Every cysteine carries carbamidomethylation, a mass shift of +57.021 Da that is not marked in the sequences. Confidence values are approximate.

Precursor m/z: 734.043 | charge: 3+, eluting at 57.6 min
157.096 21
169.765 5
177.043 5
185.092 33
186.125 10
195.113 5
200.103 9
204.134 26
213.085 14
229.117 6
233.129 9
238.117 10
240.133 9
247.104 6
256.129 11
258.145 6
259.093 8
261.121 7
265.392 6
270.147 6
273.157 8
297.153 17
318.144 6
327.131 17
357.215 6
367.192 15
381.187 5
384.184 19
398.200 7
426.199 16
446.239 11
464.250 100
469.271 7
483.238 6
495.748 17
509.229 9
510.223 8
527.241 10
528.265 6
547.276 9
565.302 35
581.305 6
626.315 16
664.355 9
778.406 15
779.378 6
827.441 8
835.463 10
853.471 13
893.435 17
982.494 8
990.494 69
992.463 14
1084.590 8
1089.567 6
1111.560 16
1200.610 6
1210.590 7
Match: SPAQIEKVEEVPDNVTPYGK
Match probability: 99%
Runners-up: n/a
Chemical formula: C97H154N24O34
Theoretical neutral mass: 2199.1059 Da
Explained intensity: 79%
Protein: Acetoin dehydrogenase complex, E2 component, dihydrolipoamide acetyltransferase (SP_1162, A0A0H2UQ85)
Location: 98-117
Neutral mass: 2199.107 Da
Order not fixed by the main ion series: S1-P2, I5-E6, K7-V8, G19-K20
Ions assigned: 464.250 (y4); 990.494 (y9); 565.302 (y5); 185.092 (b2); 204.134 (y2); 157.096 (a2); 384.184 (b4); 495.748 (y9^2); 893.435 (y8); 327.131 (internal-PDN); 297.153 (internal-PAQ); 1111.560 (b10); 626.315 (b6); 426.199 (internal-VPDN); 367.192 (y3); 778.406 (y7); 213.085 (internal-PD); 853.471 (b8); 446.239 (y4-18); 256.129 (b3); 835.463 (b8-18); 238.117 (b3-18); 186.125 (y2-18); 664.355 (y6); 200.103 (internal-AQ); 240.133 (internal-EK-18); 233.129 (internal-PY-28); 547.276 (b10-18^2); 259.093 (internal-EE); 261.121 (internal-PY); 318.144 (internal-PYG); 258.145 (internal-EK); 1089.567 (y10); 229.117 (internal-VE); 357.215 (internal-EKV)

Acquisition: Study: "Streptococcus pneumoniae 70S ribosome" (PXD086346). Sample organism: Streptococcus pneumoniae TIGR4. Sample conditions: strain: TIGR4; material: purified 70S ribosome; genotype: wild type; extract: in-gel trypsin digest, three gel slices. Peptides were produced with trypsin as the protease. The peptides were measured on Q Exactive HF.